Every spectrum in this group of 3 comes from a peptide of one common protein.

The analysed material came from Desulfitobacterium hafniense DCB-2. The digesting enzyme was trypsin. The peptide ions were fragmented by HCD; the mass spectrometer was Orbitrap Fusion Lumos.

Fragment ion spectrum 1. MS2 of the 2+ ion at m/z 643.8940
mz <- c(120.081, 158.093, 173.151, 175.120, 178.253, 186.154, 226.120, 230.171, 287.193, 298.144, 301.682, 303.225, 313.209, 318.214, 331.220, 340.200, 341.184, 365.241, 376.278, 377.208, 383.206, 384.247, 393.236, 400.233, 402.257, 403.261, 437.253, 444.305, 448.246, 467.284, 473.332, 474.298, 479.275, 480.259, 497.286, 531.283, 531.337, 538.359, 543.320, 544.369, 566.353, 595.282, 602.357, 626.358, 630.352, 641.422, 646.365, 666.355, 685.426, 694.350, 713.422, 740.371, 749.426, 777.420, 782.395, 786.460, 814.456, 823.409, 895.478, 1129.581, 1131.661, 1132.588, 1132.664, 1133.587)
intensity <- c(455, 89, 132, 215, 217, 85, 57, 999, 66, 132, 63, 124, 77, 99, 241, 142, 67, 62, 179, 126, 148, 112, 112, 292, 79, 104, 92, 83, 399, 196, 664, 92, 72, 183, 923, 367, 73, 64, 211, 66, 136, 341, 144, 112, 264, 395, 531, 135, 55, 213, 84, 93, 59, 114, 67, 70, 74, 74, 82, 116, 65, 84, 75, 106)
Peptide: (tmt)-TLSN(deam)PAPK(tmt)
Chance of being right: 0.99
Peaks accounted for: 376.278 y1, 473.332 y2, 544.369 y3, 641.422 y4, 331.220 b1, 444.305 b2, 531.337 b3, 646.365 b4, 814.456 b6, 303.225 a1, 786.460 a6, 230.171 tag ion

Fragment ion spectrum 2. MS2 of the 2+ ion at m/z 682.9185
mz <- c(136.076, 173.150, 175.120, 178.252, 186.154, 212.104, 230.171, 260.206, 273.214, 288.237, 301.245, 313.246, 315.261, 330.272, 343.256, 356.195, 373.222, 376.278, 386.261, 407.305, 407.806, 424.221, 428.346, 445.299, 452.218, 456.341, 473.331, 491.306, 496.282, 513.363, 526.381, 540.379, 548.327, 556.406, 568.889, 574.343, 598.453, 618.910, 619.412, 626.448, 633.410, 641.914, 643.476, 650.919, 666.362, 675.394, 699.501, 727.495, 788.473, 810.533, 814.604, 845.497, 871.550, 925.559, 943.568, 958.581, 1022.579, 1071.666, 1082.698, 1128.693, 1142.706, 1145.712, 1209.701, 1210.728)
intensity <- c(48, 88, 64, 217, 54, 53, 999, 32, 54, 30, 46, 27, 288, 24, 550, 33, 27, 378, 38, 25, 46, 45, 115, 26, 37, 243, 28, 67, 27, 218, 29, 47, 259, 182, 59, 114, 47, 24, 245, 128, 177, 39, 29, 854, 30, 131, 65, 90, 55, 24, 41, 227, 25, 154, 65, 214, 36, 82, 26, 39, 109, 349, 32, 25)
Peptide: (tmt)-LIGLTM(ox)DK(tmt)
Chance of being right: 0.99
Peaks accounted for: 376.278 y1, 491.306 y2, 1022.579 y7, 343.256 b1, 456.341 b2, 513.363 b3, 626.448 b4, 727.495 b5, 574.343 y3-CH4SO, 675.394 y4-CH4SO, 788.473 y5-CH4SO, 845.497 y6-CH4SO, 958.581 y7-CH4SO, 810.533 b6-CH4SO, 925.559 b7-CH4SO, 315.261 a1, 428.346 a2, 598.453 a4, 699.501 a5, 650.919 precursor-CH4SO²⁺, 230.171 tag ion

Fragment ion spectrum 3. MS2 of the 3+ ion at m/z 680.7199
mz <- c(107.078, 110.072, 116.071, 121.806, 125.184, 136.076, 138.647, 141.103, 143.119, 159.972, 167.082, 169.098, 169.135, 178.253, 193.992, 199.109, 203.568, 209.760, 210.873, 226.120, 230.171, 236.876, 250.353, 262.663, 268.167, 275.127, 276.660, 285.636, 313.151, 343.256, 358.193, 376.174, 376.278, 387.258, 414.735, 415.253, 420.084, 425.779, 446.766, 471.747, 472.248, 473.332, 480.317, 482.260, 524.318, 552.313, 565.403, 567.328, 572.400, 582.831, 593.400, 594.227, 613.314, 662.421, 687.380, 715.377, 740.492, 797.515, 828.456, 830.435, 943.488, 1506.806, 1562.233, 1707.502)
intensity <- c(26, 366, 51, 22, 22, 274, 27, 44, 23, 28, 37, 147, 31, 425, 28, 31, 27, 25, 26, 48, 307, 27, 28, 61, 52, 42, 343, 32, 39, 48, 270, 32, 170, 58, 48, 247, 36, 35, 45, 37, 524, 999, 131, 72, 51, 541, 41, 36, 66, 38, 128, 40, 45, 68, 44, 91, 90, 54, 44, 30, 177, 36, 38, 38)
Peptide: (tmt)-GGAHYLDVNSGPAVPK(tmt)
Chance of being right: 0.99
Peaks accounted for: 376.278 y1, 473.332 y2, 572.400 y3, 740.492 y5, 797.515 y6, 415.253 b3, 552.313 b4, 276.660 b4²⁺, 715.377 b5, 358.193 b5²⁺, 828.456 b6, 414.735 b6²⁺, 943.488 b7, 472.248 b7²⁺, 613.314 b10-H2O²⁺, 387.258 a3, 524.318 a4, 687.380 a5, 141.103 internal PA-CO, 169.098 internal PA, 226.120 internal GPA, 268.167 internal PAV, 313.151 internal SGPA, 110.072 Imm-H, 136.076 Imm-Y, 230.171 tag ion

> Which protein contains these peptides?
Dihydropteroate synthase DHPS (Dhaf_2792, B8FX97).

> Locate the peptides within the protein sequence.
GGAHYLDVNSGPAVPK (37-52), LIGLTMDK (121-128), TLSNPAPK (187-194).

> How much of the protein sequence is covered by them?
32 of 264 residues (12%).